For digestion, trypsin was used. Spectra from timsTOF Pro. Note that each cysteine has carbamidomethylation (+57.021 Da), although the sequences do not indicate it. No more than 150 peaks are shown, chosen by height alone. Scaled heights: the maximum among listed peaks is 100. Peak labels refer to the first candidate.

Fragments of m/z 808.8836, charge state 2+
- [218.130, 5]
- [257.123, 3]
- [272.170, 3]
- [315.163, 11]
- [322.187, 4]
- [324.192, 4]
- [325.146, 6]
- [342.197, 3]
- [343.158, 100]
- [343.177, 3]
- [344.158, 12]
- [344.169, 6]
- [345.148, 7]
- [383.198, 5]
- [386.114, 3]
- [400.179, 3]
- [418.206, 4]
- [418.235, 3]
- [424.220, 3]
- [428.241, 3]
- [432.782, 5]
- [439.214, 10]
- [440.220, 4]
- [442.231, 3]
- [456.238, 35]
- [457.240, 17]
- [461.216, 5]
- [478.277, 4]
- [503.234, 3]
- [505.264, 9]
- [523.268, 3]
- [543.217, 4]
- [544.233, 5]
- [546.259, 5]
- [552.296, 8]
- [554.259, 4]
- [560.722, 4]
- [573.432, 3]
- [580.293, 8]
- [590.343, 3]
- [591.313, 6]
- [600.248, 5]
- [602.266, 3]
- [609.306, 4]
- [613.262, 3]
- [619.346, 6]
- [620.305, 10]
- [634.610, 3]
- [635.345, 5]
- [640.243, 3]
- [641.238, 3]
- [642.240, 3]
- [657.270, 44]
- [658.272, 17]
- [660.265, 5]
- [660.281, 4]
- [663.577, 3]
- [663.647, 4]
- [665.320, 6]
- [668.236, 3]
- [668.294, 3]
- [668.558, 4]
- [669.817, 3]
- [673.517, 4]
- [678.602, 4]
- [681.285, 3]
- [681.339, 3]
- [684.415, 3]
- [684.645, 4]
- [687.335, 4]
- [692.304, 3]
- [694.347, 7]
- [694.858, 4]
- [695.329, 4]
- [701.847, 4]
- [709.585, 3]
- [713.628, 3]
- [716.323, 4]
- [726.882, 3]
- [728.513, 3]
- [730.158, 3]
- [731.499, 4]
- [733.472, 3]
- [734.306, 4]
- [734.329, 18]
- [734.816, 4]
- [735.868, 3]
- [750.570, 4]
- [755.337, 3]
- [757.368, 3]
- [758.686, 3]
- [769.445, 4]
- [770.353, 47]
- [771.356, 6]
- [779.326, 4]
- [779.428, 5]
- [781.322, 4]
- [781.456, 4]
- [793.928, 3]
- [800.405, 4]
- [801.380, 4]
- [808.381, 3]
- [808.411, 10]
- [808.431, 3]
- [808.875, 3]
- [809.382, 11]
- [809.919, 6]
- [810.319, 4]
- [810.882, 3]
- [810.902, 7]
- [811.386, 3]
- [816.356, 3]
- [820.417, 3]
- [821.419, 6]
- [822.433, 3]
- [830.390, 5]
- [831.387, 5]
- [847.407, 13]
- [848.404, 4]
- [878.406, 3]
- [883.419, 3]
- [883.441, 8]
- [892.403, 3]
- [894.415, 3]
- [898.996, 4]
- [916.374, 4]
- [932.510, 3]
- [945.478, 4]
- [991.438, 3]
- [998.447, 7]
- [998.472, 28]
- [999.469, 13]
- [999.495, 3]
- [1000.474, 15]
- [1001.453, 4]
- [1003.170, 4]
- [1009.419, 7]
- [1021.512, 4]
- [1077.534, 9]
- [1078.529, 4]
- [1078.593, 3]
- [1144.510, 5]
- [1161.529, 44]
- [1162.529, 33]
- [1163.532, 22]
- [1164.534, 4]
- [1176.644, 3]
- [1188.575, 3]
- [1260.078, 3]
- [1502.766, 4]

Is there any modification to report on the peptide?
The answer is no.

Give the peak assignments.
343.16 (b3) | 770.35 (y6) | 1161.53 (y9) | 657.27 (y5) | 456.24 (b4) | 1162.53 (y9 isotope) | 998.47 (y8) | 1163.53 (y9 2nd isotope) | 734.33 (b6) | 457.24 (b4 isotope) | 658.27 (y5 isotope) | 1000.47 (y8 2nd isotope) | 847.41 (b7) | 999.47 (y8 isotope) | 344.16 (b3 isotope) | 315.16 (a3) | 439.21 (b4-NH3) | 505.26 (internal DLLY) | 883.44 (y7) | 694.35 (y11++) | 771.36 (y6 isotope) | 325.15 (b3-H2O) | 1144.51 (y9-NH3) | 830.39 (b7-NH3) | 831.39 (b7-NH3 isotope) | 383.20 (y3) | 440.22 (b4-NH3 isotope) | 716.32 (b6-H2O) | 848.40 (b7 isotope) | 1164.53 (y9 3rd isotope) | 442.23 (y7++) | 640.24 (y5-NH3) | 342.20 (internal DLL) | 602.27 (b5-NH3)

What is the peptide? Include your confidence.
* NDLLYDILNCQVH (0.99)

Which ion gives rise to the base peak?
The peak at m/z 343.158 is assigned to b3, which represents the first 3 residues (NDL), charge 1+.

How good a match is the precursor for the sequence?
With a calculated m/z of 808.8905, the error comes to -8.5 ppm.

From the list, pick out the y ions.
y3, y5, y6, y7, y8, y9 and y11.